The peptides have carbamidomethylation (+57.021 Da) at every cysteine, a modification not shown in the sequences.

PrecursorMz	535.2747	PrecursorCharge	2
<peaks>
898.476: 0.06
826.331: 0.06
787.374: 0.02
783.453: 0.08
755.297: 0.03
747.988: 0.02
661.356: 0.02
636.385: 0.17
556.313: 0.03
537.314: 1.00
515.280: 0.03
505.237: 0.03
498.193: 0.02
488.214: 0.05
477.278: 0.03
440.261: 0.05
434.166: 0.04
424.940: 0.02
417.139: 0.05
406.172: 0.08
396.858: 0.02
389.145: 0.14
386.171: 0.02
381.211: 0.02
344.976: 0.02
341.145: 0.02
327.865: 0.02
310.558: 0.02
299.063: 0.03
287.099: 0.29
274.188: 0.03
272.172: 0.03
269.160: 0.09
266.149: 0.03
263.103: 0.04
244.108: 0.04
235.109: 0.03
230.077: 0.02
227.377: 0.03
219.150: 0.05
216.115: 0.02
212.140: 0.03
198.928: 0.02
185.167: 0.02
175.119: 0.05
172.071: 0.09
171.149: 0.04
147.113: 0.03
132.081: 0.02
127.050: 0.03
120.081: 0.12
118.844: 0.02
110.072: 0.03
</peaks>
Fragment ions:
  175.119 y1 +R
  272.172 y2 +P
  440.261 y4 +PA
  537.314 y5 +P
  269.160 y5^2
  636.385 y6 +V
  783.453 y7 +F
  898.476 y8 +D
  172.071 b2 +GN
  287.099 b3 +D
  434.166 b4 +F
  417.139 b4-NH3
  406.172 a4
  230.077 internal-ND
  235.109 internal-DF-CO
  263.103 internal-DF
  266.149 internal-PPA
  120.081 imm. F
Peptide: GNDFVPPAPR, high, 99%
Molecular formula: C48H72N14O14; Explained intensity: 68%; From protein: Reticulon-4 (RTN4, Q9NQC3); Protein positions: 82-91; Neutral mass: 1068.535 Da; Termini: one end was not made by the enzyme; Residues the ladder does not order: G1-N2, P7-A8

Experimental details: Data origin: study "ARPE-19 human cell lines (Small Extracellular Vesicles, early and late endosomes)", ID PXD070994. The sample material stems from Homo sapiens. Recorded for this sample: strain: ARPE-19; material: late endosomes; genotype: wild type. Peptides were produced with trypsin as the protease. Tandem mass spectra were obtained on Q Exactive HF.